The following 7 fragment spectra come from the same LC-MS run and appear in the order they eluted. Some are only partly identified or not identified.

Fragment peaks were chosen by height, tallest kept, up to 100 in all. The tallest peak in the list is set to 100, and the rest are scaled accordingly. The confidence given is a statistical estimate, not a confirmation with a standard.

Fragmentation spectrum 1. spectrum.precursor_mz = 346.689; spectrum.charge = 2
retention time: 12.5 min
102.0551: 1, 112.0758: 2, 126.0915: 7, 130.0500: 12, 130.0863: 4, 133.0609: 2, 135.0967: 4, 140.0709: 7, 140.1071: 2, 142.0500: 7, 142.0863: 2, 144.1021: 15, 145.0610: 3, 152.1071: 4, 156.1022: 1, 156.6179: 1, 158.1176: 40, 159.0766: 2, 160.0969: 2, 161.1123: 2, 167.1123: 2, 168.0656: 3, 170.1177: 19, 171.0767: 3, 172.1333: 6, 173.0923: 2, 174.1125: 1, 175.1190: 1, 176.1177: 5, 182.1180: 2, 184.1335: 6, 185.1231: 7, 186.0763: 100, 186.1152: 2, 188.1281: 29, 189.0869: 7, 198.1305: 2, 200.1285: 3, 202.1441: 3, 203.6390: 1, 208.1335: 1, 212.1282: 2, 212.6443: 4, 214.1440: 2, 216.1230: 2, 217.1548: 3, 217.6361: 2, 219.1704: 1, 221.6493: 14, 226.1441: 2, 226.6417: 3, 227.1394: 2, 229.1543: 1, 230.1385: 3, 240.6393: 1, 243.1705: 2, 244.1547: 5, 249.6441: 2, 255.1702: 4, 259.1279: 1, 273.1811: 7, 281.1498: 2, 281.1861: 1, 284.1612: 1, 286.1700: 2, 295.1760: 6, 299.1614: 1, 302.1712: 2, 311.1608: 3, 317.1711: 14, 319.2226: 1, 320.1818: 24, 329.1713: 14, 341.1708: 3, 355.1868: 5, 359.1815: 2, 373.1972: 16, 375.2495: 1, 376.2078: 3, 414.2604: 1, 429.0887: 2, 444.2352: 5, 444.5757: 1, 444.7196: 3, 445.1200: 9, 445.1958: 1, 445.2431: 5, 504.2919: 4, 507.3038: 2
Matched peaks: -
Top hit: no reliable match
Neutral mass: 691.363 Da

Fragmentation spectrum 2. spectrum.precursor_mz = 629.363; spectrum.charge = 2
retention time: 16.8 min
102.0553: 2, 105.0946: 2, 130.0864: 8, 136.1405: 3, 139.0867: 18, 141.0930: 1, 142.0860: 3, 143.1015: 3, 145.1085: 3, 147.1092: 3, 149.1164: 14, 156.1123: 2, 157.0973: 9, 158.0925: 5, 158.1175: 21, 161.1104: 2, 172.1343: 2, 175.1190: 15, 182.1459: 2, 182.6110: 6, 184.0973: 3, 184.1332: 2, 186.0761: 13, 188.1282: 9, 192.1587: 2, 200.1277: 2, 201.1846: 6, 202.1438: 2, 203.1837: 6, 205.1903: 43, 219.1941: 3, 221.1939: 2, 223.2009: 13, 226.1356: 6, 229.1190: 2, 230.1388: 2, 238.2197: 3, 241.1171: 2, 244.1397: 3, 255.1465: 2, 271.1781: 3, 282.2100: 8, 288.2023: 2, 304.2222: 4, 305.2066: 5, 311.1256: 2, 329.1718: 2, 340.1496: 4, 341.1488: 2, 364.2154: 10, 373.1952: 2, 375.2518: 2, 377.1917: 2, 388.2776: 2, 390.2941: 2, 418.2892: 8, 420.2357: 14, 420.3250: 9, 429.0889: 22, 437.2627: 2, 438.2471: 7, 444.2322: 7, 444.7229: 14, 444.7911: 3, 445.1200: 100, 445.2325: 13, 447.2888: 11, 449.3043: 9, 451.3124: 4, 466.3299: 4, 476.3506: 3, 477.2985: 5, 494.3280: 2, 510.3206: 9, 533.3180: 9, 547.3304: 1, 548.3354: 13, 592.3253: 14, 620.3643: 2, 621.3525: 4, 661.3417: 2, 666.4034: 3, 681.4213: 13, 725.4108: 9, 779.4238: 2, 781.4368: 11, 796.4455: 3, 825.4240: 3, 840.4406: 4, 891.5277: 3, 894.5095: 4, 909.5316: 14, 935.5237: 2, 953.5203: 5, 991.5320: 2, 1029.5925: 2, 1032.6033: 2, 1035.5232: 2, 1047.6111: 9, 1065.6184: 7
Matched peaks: -
Top hit: unassigned
Neutral mass: 1256.711 Da

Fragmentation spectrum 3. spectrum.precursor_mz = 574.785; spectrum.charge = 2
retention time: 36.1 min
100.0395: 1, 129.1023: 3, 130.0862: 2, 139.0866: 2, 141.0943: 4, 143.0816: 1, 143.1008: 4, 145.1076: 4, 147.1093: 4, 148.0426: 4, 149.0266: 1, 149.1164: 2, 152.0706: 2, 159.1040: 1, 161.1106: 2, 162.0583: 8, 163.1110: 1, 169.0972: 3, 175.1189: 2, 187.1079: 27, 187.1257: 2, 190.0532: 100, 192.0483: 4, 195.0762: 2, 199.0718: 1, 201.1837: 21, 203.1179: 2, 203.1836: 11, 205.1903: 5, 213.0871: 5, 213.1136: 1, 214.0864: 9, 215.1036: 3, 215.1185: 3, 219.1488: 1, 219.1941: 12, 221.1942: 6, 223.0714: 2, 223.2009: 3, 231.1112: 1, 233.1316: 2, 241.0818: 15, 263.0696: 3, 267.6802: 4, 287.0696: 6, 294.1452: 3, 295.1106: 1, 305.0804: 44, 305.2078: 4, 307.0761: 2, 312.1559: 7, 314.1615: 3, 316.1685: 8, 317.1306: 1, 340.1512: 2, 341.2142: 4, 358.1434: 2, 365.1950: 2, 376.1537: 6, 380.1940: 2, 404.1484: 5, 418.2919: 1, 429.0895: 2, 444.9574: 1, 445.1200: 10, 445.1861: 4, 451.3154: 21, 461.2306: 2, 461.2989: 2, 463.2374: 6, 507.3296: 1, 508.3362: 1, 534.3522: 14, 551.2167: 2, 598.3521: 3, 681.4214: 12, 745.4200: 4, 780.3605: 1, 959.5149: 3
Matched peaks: -
Top hit: unidentified
Neutral mass: 1147.555 Da

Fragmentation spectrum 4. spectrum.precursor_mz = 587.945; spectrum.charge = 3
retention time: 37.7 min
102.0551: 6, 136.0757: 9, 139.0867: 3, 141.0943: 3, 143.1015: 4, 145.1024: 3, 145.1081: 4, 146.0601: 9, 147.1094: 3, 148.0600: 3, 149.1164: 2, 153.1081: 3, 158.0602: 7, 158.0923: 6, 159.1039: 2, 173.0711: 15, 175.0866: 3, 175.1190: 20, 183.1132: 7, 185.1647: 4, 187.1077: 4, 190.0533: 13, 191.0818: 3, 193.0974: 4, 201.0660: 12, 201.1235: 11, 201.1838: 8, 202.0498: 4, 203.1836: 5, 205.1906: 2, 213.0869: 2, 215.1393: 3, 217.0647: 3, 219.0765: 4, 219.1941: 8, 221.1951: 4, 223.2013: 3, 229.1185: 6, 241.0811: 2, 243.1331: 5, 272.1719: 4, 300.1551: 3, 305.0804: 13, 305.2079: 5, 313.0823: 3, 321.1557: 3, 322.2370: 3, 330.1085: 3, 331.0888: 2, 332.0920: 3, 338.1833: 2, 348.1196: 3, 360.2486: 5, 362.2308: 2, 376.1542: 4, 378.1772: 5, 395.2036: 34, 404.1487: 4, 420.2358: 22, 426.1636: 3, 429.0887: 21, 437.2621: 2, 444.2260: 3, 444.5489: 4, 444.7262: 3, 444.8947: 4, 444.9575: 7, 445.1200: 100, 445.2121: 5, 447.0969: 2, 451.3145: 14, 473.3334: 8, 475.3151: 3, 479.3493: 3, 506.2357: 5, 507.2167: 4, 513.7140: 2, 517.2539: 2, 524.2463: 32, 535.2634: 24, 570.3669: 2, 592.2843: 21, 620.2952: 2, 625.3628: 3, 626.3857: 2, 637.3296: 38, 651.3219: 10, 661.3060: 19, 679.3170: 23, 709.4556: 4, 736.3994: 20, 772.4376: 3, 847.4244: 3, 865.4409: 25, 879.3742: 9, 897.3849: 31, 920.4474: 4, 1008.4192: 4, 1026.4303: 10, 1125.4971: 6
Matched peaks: -
Top hit: unidentified
Neutral mass: 1760.813 Da

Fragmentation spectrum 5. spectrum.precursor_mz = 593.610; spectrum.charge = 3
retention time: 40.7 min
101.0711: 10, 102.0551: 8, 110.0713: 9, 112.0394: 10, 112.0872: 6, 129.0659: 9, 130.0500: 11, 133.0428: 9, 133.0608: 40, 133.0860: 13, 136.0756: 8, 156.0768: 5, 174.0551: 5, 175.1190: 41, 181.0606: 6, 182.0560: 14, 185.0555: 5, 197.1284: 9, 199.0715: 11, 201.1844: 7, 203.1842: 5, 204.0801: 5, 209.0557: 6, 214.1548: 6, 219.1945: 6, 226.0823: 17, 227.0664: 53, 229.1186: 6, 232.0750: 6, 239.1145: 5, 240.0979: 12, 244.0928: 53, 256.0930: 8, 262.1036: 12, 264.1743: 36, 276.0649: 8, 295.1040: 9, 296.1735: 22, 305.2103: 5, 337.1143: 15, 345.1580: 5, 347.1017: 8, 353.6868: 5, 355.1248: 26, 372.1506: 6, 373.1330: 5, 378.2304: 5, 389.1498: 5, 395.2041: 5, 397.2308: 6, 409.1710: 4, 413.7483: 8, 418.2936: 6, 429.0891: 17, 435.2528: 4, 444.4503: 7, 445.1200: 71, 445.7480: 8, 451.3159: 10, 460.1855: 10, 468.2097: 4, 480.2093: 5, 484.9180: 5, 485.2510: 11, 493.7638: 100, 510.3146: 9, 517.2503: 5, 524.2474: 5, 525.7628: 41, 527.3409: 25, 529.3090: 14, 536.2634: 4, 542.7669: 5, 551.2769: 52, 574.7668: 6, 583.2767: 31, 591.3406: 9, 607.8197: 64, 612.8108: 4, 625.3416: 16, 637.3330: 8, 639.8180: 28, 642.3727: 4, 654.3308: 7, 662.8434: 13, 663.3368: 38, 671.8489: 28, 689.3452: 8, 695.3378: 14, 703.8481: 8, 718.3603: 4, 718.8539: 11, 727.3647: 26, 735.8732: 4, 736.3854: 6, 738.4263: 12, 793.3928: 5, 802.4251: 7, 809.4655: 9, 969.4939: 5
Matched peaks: 493.7638 y8-CH4SO++ | 607.8197 y10-CH4SO++ | 227.0664 b2-H2O+ | 551.2769 y9-CH4SO++ | 175.1190 y1+ | 525.7628 y8++ | 264.1743 y4-CH4SO++ | 583.2767 y9++ | 639.8180 y10++ | 671.8489 y11-CH4SO++ | 355.1248 b3-H2O+ | 527.3409 y4-CH4SO+ | 296.1735 y4++ | 695.3378 y11-NH3++ | 130.0500 b1+ | 460.1855 LDC[Carbamidomethyl]A internal | 101.0711 imm Q | 591.3406 y4+ | 133.0428 imm C(cam) | 703.8481 y11++ | 347.1017 DC[Carbamidomethyl]A internal | 102.0551 a1+ | 445.7480 y7++ | 689.3452 y5-NH3+ | 413.7483 y7-CH4SO++ | 802.4251 y6-NH3+ | 372.1506 DQQ internal | 112.0872 imm R-NH3 | 574.7668 y9-NH3++ | 517.2503 y8-NH3++ | 389.1498 LDC[Carbamidomethyl] internal | 373.1330 b3+ | 345.1580 C[Carbamidomethyl]AL internal | 353.6868 y5++ | 642.3727 y5-CH4SO+
Top hit: [Acetyl]-SDQQLDC[Carbamidomethyl]ALDLM[Oxidation]RR
Confidence: probable
Modified residues: acetylation on the N-terminus, carbamidomethylation on C7 and oxidation on M12; Theoretical neutral mass: 1777.8087 Da; Neutral mass: 1777.808 Da

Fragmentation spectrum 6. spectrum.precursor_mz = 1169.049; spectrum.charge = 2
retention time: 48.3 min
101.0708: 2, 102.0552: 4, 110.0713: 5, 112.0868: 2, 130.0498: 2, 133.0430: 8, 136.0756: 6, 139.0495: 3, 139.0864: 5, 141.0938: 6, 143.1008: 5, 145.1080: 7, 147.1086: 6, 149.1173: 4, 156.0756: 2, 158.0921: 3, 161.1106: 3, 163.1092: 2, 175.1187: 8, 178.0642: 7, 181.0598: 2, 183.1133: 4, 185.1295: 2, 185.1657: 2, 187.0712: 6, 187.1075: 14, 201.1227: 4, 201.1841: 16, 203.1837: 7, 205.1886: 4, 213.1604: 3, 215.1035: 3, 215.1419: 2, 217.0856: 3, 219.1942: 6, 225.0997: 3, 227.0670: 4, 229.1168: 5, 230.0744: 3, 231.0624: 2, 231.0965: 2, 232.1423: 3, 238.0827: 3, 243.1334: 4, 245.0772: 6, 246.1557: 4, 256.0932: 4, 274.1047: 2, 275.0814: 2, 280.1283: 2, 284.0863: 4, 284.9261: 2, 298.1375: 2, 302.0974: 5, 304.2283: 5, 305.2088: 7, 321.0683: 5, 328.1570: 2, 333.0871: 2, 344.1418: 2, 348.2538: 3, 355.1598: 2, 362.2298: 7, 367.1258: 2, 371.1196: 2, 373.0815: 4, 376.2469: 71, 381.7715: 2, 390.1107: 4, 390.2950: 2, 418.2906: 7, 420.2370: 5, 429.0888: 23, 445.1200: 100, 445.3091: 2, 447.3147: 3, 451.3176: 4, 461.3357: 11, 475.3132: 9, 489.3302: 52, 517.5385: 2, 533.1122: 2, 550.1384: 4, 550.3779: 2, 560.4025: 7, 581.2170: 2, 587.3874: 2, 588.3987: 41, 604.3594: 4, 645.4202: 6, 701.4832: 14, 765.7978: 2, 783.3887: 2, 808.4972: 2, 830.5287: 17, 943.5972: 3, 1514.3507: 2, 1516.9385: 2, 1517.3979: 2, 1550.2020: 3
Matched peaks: -
Top hit: no reliable match
Neutral mass: 2336.083 Da

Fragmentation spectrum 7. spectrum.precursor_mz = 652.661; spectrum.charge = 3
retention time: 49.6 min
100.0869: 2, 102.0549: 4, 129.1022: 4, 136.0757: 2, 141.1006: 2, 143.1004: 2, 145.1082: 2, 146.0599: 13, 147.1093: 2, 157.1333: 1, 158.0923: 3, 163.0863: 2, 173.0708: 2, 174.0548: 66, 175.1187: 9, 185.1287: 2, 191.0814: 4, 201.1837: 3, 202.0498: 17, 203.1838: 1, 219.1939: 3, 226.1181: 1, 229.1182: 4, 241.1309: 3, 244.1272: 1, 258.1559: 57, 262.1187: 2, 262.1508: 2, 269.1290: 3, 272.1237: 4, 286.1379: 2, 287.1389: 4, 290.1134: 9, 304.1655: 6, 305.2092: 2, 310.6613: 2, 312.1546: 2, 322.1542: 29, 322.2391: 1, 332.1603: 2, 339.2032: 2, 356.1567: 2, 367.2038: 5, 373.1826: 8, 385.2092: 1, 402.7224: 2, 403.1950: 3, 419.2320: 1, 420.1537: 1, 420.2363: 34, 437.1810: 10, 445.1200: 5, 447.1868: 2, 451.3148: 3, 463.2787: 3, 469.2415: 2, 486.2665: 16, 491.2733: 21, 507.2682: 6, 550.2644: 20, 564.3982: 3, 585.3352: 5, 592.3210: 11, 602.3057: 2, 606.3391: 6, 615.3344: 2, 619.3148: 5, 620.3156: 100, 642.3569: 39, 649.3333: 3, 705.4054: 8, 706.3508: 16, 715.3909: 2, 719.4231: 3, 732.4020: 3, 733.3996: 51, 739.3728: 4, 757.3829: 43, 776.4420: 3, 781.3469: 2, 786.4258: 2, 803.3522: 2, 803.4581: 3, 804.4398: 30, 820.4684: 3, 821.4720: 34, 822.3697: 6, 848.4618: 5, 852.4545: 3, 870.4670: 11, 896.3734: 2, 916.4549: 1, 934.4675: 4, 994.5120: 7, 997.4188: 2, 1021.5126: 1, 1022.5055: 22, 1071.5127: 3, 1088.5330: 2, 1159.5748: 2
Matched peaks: 174.0548 b1+ | 146.0599 a1+ | 175.1187 y1+ | 304.1655 y2+ | 606.3391 y12++ | 287.1389 y2-NH3+ | 102.0549 imm E | 158.0923 y1-NH3+ | 715.3909 y7+
Top hit: [Acetyl]-MDIELTQSPALAVSPGER
Confidence: outside chance
Not ruled out: [iTRAQ8plex]-ASC[Carbamidomethyl]TGSPARSC[Carbamidomethyl]WRR (outside chance)
The fragments do not clearly separate these candidates.
Neutral mass: 1954.961 Da

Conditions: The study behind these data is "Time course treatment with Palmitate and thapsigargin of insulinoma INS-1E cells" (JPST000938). Source species: Rattus rattus. Sample conditions: material: INS-1E insulinoma cells; strain: INS-1E. The protein sample was treated with trypsin for digestion. Fragment spectra were generated by HCD and measured on LTQ Orbitrap Velos.